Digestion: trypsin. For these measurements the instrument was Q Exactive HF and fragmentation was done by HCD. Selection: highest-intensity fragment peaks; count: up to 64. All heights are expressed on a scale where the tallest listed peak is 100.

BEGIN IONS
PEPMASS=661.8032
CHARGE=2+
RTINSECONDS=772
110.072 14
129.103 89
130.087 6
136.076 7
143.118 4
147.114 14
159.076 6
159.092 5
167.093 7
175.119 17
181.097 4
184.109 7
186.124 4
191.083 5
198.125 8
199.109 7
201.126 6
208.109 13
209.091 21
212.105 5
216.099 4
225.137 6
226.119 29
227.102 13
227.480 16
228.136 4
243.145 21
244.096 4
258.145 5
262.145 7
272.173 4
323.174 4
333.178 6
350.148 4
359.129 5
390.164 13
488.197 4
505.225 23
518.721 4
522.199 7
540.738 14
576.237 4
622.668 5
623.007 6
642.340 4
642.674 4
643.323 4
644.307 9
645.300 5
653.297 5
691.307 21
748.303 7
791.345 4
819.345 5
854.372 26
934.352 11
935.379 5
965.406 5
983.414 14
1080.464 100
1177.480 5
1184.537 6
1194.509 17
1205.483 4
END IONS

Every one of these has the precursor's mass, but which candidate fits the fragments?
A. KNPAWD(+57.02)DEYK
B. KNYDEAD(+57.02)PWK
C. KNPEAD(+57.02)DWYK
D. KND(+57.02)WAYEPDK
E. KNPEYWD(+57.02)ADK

E fits best.

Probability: 0.90
Explained peaks:
mz,ion
1080.464,y8
129.103,y1-H2O
226.119,b2-NH3
854.372,y6
505.225,y4
209.091,internal PE-H2O
691.307,y5
243.145,b2
1194.509,y9
540.738,y8++
147.114,y1
983.414,y7
227.102,internal PE
390.164,internal PEY
522.199,internal YWD(+57.02)
262.145,y2
184.109,internal NP-CO
136.076,immonium Y
199.109,internal PE-CO
333.178,y3
130.087,y1-NH3
225.137,b2-H2O
965.406,y7-H2O
212.105,internal NP
1177.480,y9-NH3
159.092,immonium W
653.297,parent-NH3++
488.197,y4-NH3
350.148,internal YW
216.099,internal D(+57.02)A-CO
244.096,internal D(+57.02)A
323.174,b3-NH3